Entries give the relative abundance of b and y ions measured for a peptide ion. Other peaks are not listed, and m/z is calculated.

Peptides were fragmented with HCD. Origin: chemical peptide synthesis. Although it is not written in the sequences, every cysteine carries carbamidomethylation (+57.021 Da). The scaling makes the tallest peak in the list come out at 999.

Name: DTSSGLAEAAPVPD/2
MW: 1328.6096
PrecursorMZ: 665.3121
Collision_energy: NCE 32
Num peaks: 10
217.082 14 b2
231.098 999 y2
427.219 9 y4
448.167 8 b5
561.251 15 b6
632.289 20 b7
761.331 8 b8
832.368 19 b9
903.405 18 b10
1000.458 7 b11

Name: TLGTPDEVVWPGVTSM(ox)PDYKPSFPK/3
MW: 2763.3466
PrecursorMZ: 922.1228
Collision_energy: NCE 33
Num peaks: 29
147.113 114 y1
215.139 999 b2
244.166 552 y2
272.160 607 b3
373.208 289 b4
391.234 78 y3
478.266 37 y4
491.256 25 y8^2
539.782 168 y9^2
575.319 771 y5
613.300 62 y10^2
656.816 52 y11^2
703.414 165 y6
707.340 88 y12^2
785.385 63 y14^2
813.399 70 b8
833.911 853 y15^2
866.477 369 y7
912.467 46 b9
926.951 311 y16^2
981.504 98 y8
1078.557 809 y9
1098.547 63 b10
1225.592 77 y10
1312.624 97 y11
1413.672 144 y12
1569.762 41 y14
1666.815 318 y15
1852.894 48 y16

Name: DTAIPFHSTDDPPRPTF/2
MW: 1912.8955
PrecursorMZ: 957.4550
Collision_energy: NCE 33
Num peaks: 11
166.086 13 y1
217.082 87 b2
267.134 11 y2
288.119 118 b3
364.187 48 y3
401.203 14 b4
520.288 47 y4
617.341 29 y5
714.393 999 y6
829.420 26 y7
944.447 12 y8

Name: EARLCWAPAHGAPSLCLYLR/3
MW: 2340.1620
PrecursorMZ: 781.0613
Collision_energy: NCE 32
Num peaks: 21
175.119 173 y1
444.213 108 b7^2
492.740 57 b8^2
511.279 69 y8^2
596.788 232 b10^2
625.298 529 b11^2
630.303 67 b5
643.837 185 y11^2
660.817 304 b12^2
724.381 64 y5
727.882 94 y13^2
816.382 95 b6
887.419 451 b7
889.417 70 b16^2
924.497 86 y7
1021.550 999 y8
1027.490 234 b18^2
1055.509 514 b9
1092.587 176 y9
1149.609 512 y10
1249.589 53 b11

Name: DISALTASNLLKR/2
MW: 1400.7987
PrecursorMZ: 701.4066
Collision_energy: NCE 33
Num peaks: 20
175.119 310 y1
229.118 402 b2
303.214 96 y2
316.150 193 b3
387.187 281 b4
401.251 28 y7^2
416.298 32 y3
451.775 90 y8^2
500.271 69 b5
508.317 111 y9^2
543.835 102 y10^2
587.351 290 y11^2
601.319 48 b6
643.425 60 y5
730.457 300 y6
801.494 401 y7
902.542 999 y8
1015.626 329 y9
1086.663 173 y10
1173.695 314 y11

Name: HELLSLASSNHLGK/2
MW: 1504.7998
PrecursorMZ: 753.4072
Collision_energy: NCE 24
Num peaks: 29
147.113 13 y1
204.134 121 y2
267.109 999 b2
317.218 146 y3
380.193 428 b3
454.277 90 y4
493.277 558 b4
563.814 15 y11^2
568.320 46 y5
580.309 170 b5
595.302 333 b11^2
620.356 31 y12^2
651.844 536 b12^2
655.352 104 y6
680.354 288 b13^2
684.878 313 y13^2
693.393 220 b6
742.384 371 y7
764.430 263 b7
813.421 447 y8
851.462 98 b8
926.505 246 y9
1013.537 740 y10
1052.537 51 b10
1126.621 458 y11
1189.596 112 b11
1239.706 932 y12
1302.680 107 b12
1368.748 182 y13

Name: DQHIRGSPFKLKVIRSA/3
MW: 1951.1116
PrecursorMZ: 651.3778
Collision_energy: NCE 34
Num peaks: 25
177.087 30 y2
244.093 91 b2
333.188 83 y3
337.221 53 y6^2
381.152 95 b3
393.763 30 y7^2
397.699 186 b7^2
446.272 210 y4
457.811 124 y8^2
519.759 71 b9^2
545.341 635 y5
583.807 277 b10^2
640.349 266 b11^2
650.337 43 b5
673.436 999 y6
704.396 52 b12^2
729.949 33 y13^2
753.931 35 b13^2
786.520 748 y7
794.390 184 b7
855.020 146 y15^2
914.615 159 y8
1038.512 279 b9
1166.607 101 b10
1279.691 41 b11

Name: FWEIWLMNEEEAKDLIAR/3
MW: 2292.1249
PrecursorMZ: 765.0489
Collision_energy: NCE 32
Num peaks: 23
175.119 327 y1
246.156 109 y2
334.155 999 b2
463.198 595 b3
472.324 307 y4
576.282 106 b4
587.351 253 y5
644.331 345 y11^2
709.851 624 y12^2
715.446 186 y6
762.361 72 b5
766.393 626 y13^2
786.483 221 y7
859.433 735 y14^2
875.445 73 b6
915.526 275 y8
915.975 211 y15^2
980.496 198 y16^2
1044.568 313 y9
1173.611 230 y10
1287.654 376 y11
1418.694 373 y12
1531.778 137 y13

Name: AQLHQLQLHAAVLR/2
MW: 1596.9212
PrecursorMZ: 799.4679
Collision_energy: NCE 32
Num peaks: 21
175.119 260 y1
200.103 503 b2
288.203 89 y2
313.187 144 b3
387.271 96 y3
450.246 341 b4
458.309 122 y4
529.346 233 y5
574.849 94 y10^2
578.305 300 b5
643.378 909 y11^2
666.405 487 y6
691.389 261 b6
699.920 333 y12^2
779.489 380 y7
819.447 105 b7
907.547 593 y8
932.531 149 b8
1020.631 999 y9
1148.690 841 y10
1285.749 384 y11

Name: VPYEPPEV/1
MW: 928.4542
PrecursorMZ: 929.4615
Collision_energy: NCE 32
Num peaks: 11
197.128 56 b2
247.129 14 y2
344.182 265 y3
360.192 34 b3
441.234 999 y4
489.234 95 b4
570.277 5 y5
586.287 21 b5
683.340 5 b6
812.383 13 b7
830.393 22 y7

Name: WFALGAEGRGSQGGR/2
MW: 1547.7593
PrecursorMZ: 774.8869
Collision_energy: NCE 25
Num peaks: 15
175.119 1 y1
289.162 1 y3
334.155 1 b2
387.702 3 y8^2
405.192 2 b3
516.253 1 y11^2
561.274 2 y6
572.794 1 y12^2
608.313 1 y13^2
646.335 1 b6
774.397 77 y8
775.377 999 b7
988.500 1 b9
1260.612 1 b12
1374.655 1 b14

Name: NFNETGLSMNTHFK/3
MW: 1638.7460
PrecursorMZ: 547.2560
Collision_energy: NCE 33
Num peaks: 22
147.113 232 y1
262.119 318 b2
294.181 338 y2
376.162 77 b3
389.189 93 y6^2
431.240 237 y3
432.705 239 y7^2
489.247 51 y8^2
505.204 25 b4
517.758 179 y9^2
532.288 227 y4
568.282 228 y10^2
632.803 80 y11^2
646.331 459 y5
663.273 74 b6
689.825 85 y12^2
763.359 37 y13^2
777.371 451 y6
864.403 999 y7
977.487 123 y8
1034.509 329 y9
1135.556 283 y10